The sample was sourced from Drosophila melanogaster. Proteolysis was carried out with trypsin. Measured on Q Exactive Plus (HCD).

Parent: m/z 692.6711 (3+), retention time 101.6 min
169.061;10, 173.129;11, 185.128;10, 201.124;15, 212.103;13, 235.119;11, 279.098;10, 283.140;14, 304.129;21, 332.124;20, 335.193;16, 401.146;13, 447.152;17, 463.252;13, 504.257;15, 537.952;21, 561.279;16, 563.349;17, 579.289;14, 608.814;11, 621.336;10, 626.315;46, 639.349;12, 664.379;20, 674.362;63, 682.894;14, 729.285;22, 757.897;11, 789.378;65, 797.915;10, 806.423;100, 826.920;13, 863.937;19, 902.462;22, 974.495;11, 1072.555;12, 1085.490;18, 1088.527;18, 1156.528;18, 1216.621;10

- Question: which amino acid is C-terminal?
  The residue is lysine (K).

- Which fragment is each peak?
  335.193 -> y3 +TSK, 463.252 -> y4 +Q, 626.315 -> y5 +Y, 789.378 -> y6 +Y, 902.462 -> y7 +L, 1088.527 -> y9 +DA, 1216.621 -> y10 +K, 608.814 -> y10 2+, 757.897 -> y13 2+ +NAI, 806.423 -> y14 2+ +P, 863.937 -> y15 2+ +D, 797.915 -> y14-NH3 2+, 169.061 -> b2-H2O, 332.124 -> b3-H2O, 447.152 -> b4-H2O, 729.285 -> b7-H2O, 1085.490 -> b10-H2O, 1156.528 -> b11-H2O, 185.128 -> internal-AI, 212.103 -> internal-PN, 279.098 -> internal-YD, 283.140 -> internal-PNA, 639.349 -> internal-PNAIKD

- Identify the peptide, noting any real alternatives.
  EGYDPNAIKDALYYQTSK, probability 0.99

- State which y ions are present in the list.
  y3, y4, y5, y6, y7, y9, y10, y13, y14 and y15.

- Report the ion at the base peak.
  m/z 806.423 is labelled y14 2+, which refers to the last 14 residues (PNAIKDALYYQTSK), charge 2+.

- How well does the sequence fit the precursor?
  Taking 692.6689 as the calculated m/z, the error equals +3.2 ppm.